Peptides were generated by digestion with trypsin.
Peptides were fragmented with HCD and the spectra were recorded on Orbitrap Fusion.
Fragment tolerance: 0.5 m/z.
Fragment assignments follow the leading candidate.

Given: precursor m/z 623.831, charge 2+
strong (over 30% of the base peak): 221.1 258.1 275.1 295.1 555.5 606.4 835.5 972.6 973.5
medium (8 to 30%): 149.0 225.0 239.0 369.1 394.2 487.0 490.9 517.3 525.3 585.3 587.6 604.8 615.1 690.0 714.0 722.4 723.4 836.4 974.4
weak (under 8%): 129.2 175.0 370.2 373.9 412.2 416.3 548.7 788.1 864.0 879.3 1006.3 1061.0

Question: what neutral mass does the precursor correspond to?
Subtract 1.00728 from the m/z and multiply the result by 2: 1245.647 Da.

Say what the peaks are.
y1 = 175.0, y5 = 585.3, y6 = 722.4, y7 = 835.5, y8 = 972.6, y8(2+) = 487.0, y9(2+) = 555.5, b2 = 275.1, b3 = 412.2, b4 = 525.3, b3-H2O = 394.2, prec-H2O(2+) = 615.1, y7 13C = 836.4, y8 13C = 973.5

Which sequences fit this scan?
HHHLHPLAER
Confidence in the match: 99%

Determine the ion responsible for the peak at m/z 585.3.
m/z 585.3 is labelled y5, which refers to the last 5 residues (PLAER), charge 1+.

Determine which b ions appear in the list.
b2, b3 and b4.

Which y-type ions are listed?
y1, y5, y6, y7, y8 and y9.

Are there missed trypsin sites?
Zero missed sites.